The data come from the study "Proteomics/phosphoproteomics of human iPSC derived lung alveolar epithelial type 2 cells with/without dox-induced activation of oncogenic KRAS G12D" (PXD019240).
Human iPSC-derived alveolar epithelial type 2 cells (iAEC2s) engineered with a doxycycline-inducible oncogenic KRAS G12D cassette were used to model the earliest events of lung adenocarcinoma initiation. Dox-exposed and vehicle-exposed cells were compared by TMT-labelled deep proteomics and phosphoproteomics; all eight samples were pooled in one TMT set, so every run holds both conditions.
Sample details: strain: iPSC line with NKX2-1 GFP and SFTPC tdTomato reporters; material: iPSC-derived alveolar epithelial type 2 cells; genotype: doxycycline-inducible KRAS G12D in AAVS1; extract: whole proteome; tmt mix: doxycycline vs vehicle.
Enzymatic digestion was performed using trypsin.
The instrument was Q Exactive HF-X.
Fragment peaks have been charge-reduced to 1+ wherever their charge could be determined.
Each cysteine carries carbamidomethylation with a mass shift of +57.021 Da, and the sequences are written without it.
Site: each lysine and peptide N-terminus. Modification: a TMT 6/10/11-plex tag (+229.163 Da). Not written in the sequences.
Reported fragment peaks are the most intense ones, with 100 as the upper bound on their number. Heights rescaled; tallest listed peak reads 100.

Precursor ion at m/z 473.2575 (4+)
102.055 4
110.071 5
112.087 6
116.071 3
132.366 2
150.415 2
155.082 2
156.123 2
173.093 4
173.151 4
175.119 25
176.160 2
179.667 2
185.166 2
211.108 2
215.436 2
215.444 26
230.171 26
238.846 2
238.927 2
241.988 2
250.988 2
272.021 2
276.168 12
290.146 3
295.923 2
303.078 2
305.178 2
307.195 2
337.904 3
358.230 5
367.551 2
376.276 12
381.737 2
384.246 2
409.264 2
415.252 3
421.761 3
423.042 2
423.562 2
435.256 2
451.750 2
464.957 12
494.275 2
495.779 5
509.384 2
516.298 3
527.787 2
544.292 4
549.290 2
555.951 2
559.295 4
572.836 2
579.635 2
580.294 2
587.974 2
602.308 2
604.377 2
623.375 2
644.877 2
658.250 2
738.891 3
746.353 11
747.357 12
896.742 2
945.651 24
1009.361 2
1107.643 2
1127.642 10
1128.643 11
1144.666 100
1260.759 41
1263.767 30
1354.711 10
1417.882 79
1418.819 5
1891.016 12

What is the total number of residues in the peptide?
Its length is 12 residues.

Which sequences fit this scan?
QGESDPERKETR [confident, 99%]

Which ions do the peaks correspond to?
175.119 = y1, 276.168 = y2, 381.737 = y4 2+, 1144.666 = y7, 572.836 = y7 2+, 358.230 = b1, 415.252 = b2, 544.292 = b3, 746.353 = b5, 1127.642 = y7-NH3, 516.298 = a3, 102.055 = imm E, 112.087 = imm R-NH3, 230.171 = cleaved tag, 1128.643 = y7-NH3 13C

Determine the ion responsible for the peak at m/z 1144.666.
You are looking at y7 at m/z 1144.666, which corresponds to the last 7 residues (PERKETR), charge 1+.

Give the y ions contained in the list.
y1, y2, y4 and y7.

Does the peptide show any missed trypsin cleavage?
Total missed: 2 (after R8 and K9).

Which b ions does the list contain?
b1, b2, b3 and b5.